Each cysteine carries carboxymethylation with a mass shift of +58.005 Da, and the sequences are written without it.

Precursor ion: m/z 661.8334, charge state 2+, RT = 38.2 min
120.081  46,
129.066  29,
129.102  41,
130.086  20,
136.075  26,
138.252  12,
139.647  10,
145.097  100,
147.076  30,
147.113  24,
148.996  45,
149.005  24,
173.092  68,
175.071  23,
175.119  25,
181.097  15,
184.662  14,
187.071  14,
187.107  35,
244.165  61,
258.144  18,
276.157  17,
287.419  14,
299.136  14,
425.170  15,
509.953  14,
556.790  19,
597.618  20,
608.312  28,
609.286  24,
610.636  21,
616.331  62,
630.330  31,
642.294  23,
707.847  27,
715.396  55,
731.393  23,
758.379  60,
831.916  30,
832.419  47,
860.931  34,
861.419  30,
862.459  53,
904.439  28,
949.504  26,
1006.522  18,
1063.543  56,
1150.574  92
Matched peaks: {"F immonium": 120.08, "y1-H2O": 129.10, "y1-NH3": 130.09, "a2": 145.10, "y1": 147.11, "b2": 173.09, "y2": 244.17, "int. VAS": 258.14, "b4-H2O": 299.14, "y6": 616.33, "y7": 715.40, "y8": 862.46, "y9": 949.50, "y10": 1006.52, "y11": 1063.54, "y12": 1150.57}
Ranking:
1. TASGGSFVASDVPK | almost certain, 99%
Modified residues: none | Share of listed intensity explained: 48% | Order not fixed by the main ion series: T1-A2, A9-V12

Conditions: Organism of origin: Sus scrofa. Sample conditions: material: vocal fold; treatment: native (not decellularized). Protease for the digest: trypsin. Analysis was carried out on Orbitrap Fusion.